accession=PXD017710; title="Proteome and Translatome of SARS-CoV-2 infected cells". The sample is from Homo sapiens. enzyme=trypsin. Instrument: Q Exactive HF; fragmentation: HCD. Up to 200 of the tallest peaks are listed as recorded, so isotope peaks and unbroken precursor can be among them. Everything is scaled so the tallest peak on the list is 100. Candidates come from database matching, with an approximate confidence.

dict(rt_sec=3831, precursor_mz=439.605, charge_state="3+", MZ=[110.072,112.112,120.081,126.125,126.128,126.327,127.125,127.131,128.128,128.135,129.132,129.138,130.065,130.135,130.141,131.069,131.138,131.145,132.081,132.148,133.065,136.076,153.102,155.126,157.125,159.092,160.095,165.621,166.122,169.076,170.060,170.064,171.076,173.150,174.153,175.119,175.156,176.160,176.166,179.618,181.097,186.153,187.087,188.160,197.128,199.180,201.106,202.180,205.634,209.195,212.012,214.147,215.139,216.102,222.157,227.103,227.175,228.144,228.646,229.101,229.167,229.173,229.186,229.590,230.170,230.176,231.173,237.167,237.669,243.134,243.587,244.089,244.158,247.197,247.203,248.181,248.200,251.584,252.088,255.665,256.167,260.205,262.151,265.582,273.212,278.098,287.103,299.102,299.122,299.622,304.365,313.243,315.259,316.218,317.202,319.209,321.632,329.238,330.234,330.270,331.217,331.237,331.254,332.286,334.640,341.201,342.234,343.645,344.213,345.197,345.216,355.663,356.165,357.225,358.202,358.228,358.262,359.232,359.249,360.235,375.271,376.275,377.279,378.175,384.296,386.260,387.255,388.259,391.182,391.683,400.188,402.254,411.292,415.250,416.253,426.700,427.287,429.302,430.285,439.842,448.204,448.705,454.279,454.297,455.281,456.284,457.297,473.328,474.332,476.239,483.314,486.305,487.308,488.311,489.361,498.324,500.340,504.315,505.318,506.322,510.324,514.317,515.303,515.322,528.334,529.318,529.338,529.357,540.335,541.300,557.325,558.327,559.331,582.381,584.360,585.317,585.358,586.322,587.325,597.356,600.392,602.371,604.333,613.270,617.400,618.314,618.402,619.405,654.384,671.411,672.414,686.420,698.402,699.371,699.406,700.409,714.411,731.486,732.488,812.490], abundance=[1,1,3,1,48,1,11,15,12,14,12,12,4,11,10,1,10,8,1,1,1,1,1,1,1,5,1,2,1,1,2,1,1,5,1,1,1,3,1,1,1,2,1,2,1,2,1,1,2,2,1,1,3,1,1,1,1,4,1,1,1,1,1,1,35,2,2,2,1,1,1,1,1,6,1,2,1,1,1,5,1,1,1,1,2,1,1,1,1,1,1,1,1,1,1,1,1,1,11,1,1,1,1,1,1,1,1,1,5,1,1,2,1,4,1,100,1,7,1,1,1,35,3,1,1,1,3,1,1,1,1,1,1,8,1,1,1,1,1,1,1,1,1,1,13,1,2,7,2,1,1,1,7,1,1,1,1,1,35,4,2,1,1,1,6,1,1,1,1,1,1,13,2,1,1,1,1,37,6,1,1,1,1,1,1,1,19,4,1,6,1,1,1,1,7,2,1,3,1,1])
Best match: [+229.1629]-QPMILEK[+229.1629]
Posterior probability: 99%
Modified residues: a TMT 6/10/11-plex tag on the N-terminus and a TMT 6/10/11-plex tag on K7
Formula: C54[13C]8H107N11[15N]2O15S
Share of listed intensity explained: 77%
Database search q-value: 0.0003
Protein match: Elongation factor Tu, mitochondrial (TUFM, P49411)
Protein's organism: Homo sapiens
Assigned peaks:
126.125  reporter
126.128  reporter
127.125  reporter
127.131  reporter
128.128  reporter
128.135  reporter
129.132  reporter
129.138  reporter
130.135  reporter
130.141  reporter
131.138  reporter
131.145  reporter
132.148  reporter isotope
199.180  int. IL-CO
201.106  int. PM-CO
215.139  int. LE-CO
227.175  int. IL
229.101  int. PM
230.170  tag ion
231.173  tag ion isotope
243.134  int. LE
244.158  y2-H2O++
330.234  a1
331.237  a1 isotope
358.228  b1
358.262  y1-H2O
359.232  b1 isotope
359.249  y1-NH3
360.235  b1 2nd isotope
376.275  y1
377.279  y1 isotope
427.287  a2
455.281  b2
456.284  b2 isotope
487.308  y2-H2O
488.311  y2-H2O isotope
505.318  y2
506.322  y2 isotope
558.327  a3
559.331  a3 isotope
586.322  b3
587.325  b3 isotope
600.392  y3-H2O
618.402  y3
619.405  y3 isotope
671.411  a4
672.414  a4 isotope
699.406  b4
700.409  b4 isotope
731.486  y4
732.488  y4 isotope
812.490  b5